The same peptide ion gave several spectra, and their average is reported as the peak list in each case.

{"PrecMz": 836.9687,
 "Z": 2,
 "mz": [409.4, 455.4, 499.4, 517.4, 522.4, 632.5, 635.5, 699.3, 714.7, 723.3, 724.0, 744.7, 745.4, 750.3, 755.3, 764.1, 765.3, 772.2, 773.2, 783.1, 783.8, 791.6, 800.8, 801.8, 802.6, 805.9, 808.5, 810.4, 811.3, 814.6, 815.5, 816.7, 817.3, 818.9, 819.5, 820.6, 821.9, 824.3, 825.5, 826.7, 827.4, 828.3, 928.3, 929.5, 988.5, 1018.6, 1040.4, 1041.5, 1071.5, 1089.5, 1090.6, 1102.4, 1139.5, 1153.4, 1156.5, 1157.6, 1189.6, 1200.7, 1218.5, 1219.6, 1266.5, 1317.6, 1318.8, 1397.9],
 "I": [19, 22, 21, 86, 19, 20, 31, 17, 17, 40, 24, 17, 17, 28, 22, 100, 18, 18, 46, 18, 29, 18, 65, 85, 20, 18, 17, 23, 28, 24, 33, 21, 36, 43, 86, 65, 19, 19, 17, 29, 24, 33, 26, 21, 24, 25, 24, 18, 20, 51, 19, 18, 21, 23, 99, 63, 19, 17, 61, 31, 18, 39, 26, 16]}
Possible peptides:
1) LNKVEAC(cam)LLDKLEK [0.99]
Mods: carbamidomethylation on C7 | Elemental formula: C73H129N19O23S | Matched intensity: 37% | Bond coverage: 8 of 13 | Source protein: Gamma-interferon-inducible lysosomal thiol reductase (Ifi30, Q499T2) | Position in protein: 123-136 | Stretches of unproven order: L1-N2, C7-L8, L9-D10, K11-E13
Peak labels:
517.4  y4
745.4  y6
1018.6  y8
1089.5  y9
1218.5  y10
1317.6  y11
723.3  y12++
928.3  b8
1156.5  b10
764.1  b13++
1071.5  y9-H2O
1139.5  b10-NH3
1266.5  b11-H2O
828.3  prec-H2O++
1090.6  y9 13C
1157.6  b10 13C
1219.6  y10 13C

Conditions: This one is from Rattus norvegicus. Peptide fragmentation: CID. Fragments were measured at unit resolution, so match them within 0.5 m/z.